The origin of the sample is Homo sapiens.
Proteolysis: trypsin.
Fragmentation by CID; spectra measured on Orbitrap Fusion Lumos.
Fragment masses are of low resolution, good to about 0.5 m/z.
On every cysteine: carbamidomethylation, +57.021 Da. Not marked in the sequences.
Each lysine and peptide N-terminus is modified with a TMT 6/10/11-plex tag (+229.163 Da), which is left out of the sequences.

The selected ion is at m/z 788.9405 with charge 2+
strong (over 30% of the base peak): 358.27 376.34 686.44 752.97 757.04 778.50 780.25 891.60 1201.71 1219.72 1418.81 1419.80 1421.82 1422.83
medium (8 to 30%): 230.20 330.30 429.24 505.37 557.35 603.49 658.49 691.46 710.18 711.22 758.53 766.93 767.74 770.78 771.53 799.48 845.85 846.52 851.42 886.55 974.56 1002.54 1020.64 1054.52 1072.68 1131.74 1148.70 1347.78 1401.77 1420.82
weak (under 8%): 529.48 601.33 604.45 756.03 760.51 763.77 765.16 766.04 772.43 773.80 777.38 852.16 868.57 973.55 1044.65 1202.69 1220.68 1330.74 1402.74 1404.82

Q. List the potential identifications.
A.
1) QAQELSWEK - confident

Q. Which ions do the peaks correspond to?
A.
a1: 330.30
b1: 358.27
y1: 376.34
b2: 429.24
y2: 505.37
a3: 529.48
b3: 557.35
b4: 686.44
y3: 691.46
y4-H2O: 760.51
a5: 771.53
y4: 778.50
precursor-H2O 2+: 780.25
b5: 799.48
b6-H2O: 868.57
b6: 886.55
y5: 891.60
y6-H2O: 1002.54
y6: 1020.64
a7: 1044.65
b7: 1072.68
y7-NH3: 1131.74
y7: 1148.70
b8: 1201.71
y8: 1219.72
y8 M+1: 1220.68

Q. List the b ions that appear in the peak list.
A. b1, b2, b3, b4, b5, b6, b7 and b8.

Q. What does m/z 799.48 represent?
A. Ion b5 is the peak at m/z 799.48: the first 5 residues (QAQEL), charge 1+.

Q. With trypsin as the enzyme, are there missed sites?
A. No, none.

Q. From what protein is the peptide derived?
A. Histone acetyltransferase KAT6B (KAT6B, Q8WYB5), residues 698 to 706.